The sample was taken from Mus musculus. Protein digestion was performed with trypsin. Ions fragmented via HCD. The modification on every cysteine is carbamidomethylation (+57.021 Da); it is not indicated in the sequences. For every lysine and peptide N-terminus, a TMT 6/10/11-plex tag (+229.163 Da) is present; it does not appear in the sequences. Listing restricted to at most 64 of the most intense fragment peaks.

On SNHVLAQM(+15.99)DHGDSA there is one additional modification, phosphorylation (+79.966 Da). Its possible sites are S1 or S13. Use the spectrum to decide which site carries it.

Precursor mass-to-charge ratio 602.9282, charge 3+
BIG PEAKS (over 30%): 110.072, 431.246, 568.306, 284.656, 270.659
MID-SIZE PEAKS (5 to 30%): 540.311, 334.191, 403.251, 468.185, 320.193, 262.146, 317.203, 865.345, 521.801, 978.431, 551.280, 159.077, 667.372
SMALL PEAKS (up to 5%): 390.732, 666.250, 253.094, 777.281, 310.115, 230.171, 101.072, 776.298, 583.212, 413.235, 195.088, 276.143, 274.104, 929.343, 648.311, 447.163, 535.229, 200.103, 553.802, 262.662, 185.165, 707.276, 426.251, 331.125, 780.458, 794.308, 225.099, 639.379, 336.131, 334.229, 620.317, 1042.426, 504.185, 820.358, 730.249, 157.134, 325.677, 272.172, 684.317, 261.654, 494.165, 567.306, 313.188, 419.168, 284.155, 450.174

The ion evidence from b(3) 2+ at 284.656, b(2) at 431.246 and b(3) at 568.306 matches a modified S13 and not a modification on S1. The position is S13, as in SNHVLAQM(+15.99)DHGDS(+79.97)A.

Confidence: near certain, 99%
Peak labels:
* 110.072 = imm H
* 431.246 = b(2)
* 568.306 = b(3)
* 284.656 = b(3) 2+
* 540.311 = a(3)
* 334.191 = b(4) 2+
* 403.251 = a(2)
* 468.185 = y(5)-H3PO4
* 317.203 = b(1)
* 551.280 = b(3)-NH3
* 159.077 = y(2)-H3PO4
* 667.372 = b(4)
* 390.732 = b(5) 2+
* 253.094 = int DH
* 310.115 = int DHG
* 230.171 = whole tag
* 101.072 = imm Q
* 583.212 = y(6)-H3PO4
* 413.235 = b(2)-H2O
* 195.088 = int HG
* 276.143 = b(3)-NH3 2+
* 274.104 = y(3)-H3PO4
* 929.343 = y(9)-H3PO4
* 200.103 = int AQ
* 426.251 = b(6) 2+
* 331.125 = y(4)-H3PO4
* 780.458 = b(5)
* 225.099 = int DH-CO
* 639.379 = a(4)
* 1042.426 = y(10)-H3PO4
* 730.249 = y(7)-H3PO4
* 325.677 = b(4)-NH3 2+
* 313.188 = int LAQ